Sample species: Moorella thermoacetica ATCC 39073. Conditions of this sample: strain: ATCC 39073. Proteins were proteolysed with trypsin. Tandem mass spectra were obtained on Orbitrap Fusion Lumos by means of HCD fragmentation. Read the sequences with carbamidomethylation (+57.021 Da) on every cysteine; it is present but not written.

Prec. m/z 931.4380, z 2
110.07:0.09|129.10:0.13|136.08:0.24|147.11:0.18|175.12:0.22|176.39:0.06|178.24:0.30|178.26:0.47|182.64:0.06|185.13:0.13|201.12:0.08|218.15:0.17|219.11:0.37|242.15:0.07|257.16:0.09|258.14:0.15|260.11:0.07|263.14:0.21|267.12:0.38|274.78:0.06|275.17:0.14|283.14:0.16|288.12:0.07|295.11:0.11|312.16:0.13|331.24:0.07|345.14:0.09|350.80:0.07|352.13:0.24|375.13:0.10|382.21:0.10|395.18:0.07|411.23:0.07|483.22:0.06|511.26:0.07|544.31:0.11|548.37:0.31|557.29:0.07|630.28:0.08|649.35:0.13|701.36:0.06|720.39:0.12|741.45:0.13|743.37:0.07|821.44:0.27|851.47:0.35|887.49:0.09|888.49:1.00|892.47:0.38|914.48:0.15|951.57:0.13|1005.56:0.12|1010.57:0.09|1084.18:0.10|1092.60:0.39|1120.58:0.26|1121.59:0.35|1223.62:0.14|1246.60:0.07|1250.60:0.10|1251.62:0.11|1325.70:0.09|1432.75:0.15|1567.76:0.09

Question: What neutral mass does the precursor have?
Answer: Evaluating 2 × (m/z − 1.00728) gives 1860.861 Da.

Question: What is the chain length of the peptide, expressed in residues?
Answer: A total of 18 residues.

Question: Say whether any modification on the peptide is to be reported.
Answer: No modifications to list.

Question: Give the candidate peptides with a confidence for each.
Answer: {"YMGADTMSIATATSSVQK": "near certain"}

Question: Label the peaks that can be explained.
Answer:
y1-18	129.10
imm. Y	136.08
y1	147.11
y2-18	257.16
y2-17	258.14
a2	267.12
y2	275.17
internal ADT	288.12
b2	295.11
internal GADT	345.14
b3	352.13
internal MGAD	375.13
y6	649.35
y7	720.39
y8	821.44
y9	892.47
y10	1005.56
y11	1092.60
y12	1223.62
y16	1567.76

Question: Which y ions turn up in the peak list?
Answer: y1, y2, y6, y7, y8, y9, y10, y11, y12 and y16.

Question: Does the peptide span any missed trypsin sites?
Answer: Zero.